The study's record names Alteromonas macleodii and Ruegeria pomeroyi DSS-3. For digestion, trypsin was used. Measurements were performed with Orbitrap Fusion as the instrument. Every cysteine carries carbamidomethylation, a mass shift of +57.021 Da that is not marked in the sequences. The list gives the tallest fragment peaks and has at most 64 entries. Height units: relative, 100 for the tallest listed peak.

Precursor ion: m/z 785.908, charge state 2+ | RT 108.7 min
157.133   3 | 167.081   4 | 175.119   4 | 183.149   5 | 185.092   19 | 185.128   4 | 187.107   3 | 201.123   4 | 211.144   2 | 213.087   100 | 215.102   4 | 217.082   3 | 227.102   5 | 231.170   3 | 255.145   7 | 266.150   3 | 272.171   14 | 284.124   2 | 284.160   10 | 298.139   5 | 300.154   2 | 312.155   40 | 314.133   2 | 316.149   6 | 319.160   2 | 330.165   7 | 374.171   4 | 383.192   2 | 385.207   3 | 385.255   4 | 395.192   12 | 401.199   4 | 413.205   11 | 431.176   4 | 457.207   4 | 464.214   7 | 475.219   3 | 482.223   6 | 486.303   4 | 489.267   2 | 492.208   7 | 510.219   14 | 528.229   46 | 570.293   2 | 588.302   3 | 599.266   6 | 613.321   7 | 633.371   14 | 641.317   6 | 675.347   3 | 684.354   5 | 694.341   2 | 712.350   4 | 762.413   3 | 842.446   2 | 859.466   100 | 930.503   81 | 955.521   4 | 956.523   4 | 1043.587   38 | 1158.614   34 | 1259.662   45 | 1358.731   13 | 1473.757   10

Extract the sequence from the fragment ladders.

The neutral mass of the precursor (m/z 785.908, 2+) is 1569.801 Da.

The y ladder begins at 19.018 (water plus a proton) and is read from the C-terminus:
y1 175.119: +156.101 = R
y2 272.171: +97.052 = P
y3 385.255: +113.084 = L/I
y4 486.303: +101.048 = T
y5 633.371: +147.068 = F
y6 762.413: +129.042 = E
y7 859.466: +97.053 = P
y8 930.503: +71.037 = A
y9 1043.587: +113.084 = L/I
y10 1158.614: +115.027 = D
y11 1259.662: +101.048 = T
y12 1358.731: +99.069 = V
y13 1473.757: +115.026 = D
Step from the last y ion to MH+: 97.05 = P

b series read N-terminus first; origin at a proton (1.007):
b2 213.087: +212.080 = a gap that may be D + P (this step gives no order)
b3 312.155: +99.068 = V
b4 413.205: +101.050 = T
b5 528.229: +115.024 = D
b6 641.317: +113.088 = L/I
b7 712.350: +71.033 = A

matched_peptide = PDVTDIAPEFTLPR; calculated_mass = 1569.804 Da. Caveat: nothing in these steps tells L from I.

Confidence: 0.99
Fragment annotation:
- 157.133: int IA-CO
- 175.119: y_1
- 183.149: int LP-CO
- 185.092: a_2
- 185.128: int IA
- 187.107: int DV-CO
- 201.123: int VT
- 211.144: int LP
- 213.087: b_2
- 215.102: int DV
- 217.082: int TD
- 227.102: int PE
- 255.145: y_2-NH3
- 272.171: y_2
- 284.160: a_3
- 298.139: int APE
- 300.154: int DIA
- 312.155: b_3
- 316.149: int DVT
- 330.165: int TDI
- 374.171: int PEF
- 385.207: a_4
- 385.255: y_3
- 395.192: b_4-H2O
- 413.205: b_4
- 431.176: int DVTD
- 475.219: int PEFT
- 486.303: y_4
- 510.219: b_5-H2O
- 528.229: b_5
- 588.302: int PEFTL
- 613.321: a_6
- 633.371: y_5
- 641.317: b_6
- 684.354: a_7
- 694.341: b_7-H2O
- 712.350: b_7
- 762.413: y_6
- 842.446: y_7-NH3
- 859.466: y_7
- 930.503: y_8
- 1043.587: y_9
- 1158.614: y_10
- 1259.662: y_11
- 1358.731: y_12
- 1473.757: y_13